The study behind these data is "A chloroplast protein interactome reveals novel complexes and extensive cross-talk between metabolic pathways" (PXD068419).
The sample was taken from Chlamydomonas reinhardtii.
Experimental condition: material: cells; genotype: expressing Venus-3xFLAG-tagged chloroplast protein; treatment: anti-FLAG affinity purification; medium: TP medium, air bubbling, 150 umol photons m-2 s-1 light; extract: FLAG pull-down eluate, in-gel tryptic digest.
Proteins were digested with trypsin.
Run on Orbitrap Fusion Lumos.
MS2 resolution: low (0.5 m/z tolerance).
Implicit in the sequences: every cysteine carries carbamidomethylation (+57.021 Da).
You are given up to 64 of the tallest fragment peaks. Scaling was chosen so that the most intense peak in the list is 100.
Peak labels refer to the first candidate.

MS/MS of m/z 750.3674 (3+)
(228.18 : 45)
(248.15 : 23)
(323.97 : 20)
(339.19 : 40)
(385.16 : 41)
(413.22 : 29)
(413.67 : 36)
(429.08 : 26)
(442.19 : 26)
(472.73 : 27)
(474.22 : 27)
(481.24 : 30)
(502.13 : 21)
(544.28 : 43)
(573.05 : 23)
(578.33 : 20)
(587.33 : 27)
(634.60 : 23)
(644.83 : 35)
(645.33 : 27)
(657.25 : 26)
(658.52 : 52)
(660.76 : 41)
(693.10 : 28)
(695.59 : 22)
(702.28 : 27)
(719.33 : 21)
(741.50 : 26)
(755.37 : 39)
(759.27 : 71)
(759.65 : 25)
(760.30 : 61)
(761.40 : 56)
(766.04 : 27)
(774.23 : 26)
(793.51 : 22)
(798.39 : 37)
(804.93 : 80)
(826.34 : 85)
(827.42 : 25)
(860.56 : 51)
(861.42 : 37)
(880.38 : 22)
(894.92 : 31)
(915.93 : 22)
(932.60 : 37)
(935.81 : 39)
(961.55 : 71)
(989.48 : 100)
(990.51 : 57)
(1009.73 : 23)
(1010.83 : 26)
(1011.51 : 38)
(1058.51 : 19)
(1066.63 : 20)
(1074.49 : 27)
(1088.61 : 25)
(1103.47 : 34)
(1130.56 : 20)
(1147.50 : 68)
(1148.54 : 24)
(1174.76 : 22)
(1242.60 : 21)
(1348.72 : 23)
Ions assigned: 658.52 = y6+, 759.27 = y7+ +T, 860.56 = y8+ +T, 961.55 = y9+ +T, 481.24 = y9++, 1147.50 = y11+ +AD, 804.93 = y15++, 1010.83 = y19++, 544.28 = b5+, 755.37 = b7+ +PN, 826.34 = b8+ +A, 413.67 = b8++, 989.48 = b9+ +Y, 644.83 = b12++ +IAD, 695.59 = b13++ +T, 741.50 = y7-H2O+, 1130.56 = y11-NH3+, 578.33 = b11-H2O++, 587.33 = y5+ or b11++, 827.42 = b8+ M+1, 861.42 = y8+ M+1, 990.51 = b9+ M+1, 1148.54 = y11+ M+1
Peptide candidates:
#1 NDGRTPNAYIADTTTANAQVR, very strong, 99%
Share of listed intensity explained: 47%; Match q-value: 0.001; Precursor neutral mass: 2248.080 Da